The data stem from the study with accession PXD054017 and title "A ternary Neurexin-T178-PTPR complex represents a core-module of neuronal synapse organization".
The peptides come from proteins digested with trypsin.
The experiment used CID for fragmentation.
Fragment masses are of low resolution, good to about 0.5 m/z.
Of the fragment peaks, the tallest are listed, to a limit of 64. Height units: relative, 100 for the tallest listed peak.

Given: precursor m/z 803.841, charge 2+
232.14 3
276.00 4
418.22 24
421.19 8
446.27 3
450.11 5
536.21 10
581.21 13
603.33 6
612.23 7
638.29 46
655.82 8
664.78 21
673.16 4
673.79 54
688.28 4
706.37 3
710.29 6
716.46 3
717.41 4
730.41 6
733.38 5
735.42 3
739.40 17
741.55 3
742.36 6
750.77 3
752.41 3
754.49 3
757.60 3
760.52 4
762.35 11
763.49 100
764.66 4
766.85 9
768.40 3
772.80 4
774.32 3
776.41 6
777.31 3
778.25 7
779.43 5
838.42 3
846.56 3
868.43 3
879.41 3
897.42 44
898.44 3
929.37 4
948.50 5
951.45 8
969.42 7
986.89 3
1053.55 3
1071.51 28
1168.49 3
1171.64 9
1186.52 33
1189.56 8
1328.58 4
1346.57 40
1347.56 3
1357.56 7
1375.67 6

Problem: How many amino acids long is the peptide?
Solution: Length: 13 residues.

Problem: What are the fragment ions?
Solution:
mz,ion
232.14,y2
418.22,y3
421.19,b3
536.21,b4
581.21,y4
638.29,y5
664.78,y11-H2O^2
673.79,y11^2
710.29,b5
730.41,y12^2
739.40,y6
868.43,b7
879.41,y8-H2O
897.42,y8
898.44,y8 iso1
951.45,b8-H2O
969.42,b8
1053.55,y9-H2O
1071.51,y9
1168.49,y10-H2O
1186.52,y10
1189.56,b10
1328.58,y11-H2O
1346.57,y11
1357.56,b11-H2O
1375.67,b11

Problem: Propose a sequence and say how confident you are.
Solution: FIC[+57.0215]DC[+71.0371]TGTGYWGR (fairly confident, 90%)

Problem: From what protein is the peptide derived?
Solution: Neurexin-3 (Nrxn3, Q6P9K9, Mus musculus), residues 665 to 677 (not unique: other genes encoding it, 3).